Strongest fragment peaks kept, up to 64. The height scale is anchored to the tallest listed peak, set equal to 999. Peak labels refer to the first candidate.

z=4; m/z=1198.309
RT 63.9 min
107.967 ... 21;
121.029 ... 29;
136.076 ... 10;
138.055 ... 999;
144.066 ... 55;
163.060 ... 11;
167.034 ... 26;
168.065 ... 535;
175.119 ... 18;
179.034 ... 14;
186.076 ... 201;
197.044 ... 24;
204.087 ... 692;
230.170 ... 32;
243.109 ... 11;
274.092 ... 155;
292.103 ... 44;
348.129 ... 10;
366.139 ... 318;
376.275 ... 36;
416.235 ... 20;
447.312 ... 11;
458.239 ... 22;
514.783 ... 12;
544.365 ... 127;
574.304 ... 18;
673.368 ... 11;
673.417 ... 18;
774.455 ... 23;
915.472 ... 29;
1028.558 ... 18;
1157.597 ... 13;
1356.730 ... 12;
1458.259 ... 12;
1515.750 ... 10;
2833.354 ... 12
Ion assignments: y1 +K[TMT6plex] 376.275; y2 +A 447.312; y3 +P 544.365; y5 +TE 774.455; b2 +[TMT6plex]-AD 416.235; b4 +GT 574.304; b5 +V 673.368; b7 +NQ 915.472; b8 +I 1028.558; b9 +E 1157.597; b13 1515.750; ox HexNAc fragment 138.055; ox HexNAc fragment 144.066; ox HexNAc-2H2O 168.065; ox HexNAc-H2O 186.076; ox HexNAc 204.087; ox NeuAc-H2O 274.092; ox NeuAc 292.103; ox HexHexNAc 366.139; Y0^2 1356.730; Y1^2 1458.259; int(NQ) 243.109; tag ion 230.170
Assignment: [TMT6plex]-ADGTVNQIEGEATPVN[Glycan:HexNAc4Hex6NeuAc1]LTEPAK[TMT6plex] as its M+2 isotope 90%
Modifications: a TMT 6/10/11-plex tag on the N-terminus, an N-glycan of composition HexNAc4Hex6NeuAc1 on N16 and a TMT 6/10/11-plex tag on K22
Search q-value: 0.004
Source protein: Apolipoprotein D (APOD, P05090)
Stretches of unproven order: A1-D2, G3-T4, N6-Q7, G10-T13, P14-L17, T18-E19

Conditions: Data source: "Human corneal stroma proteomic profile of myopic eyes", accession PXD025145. This sample is of Homo sapiens origin. Cleavage enzyme: trypsin. Setup: Q Exactive, HCD.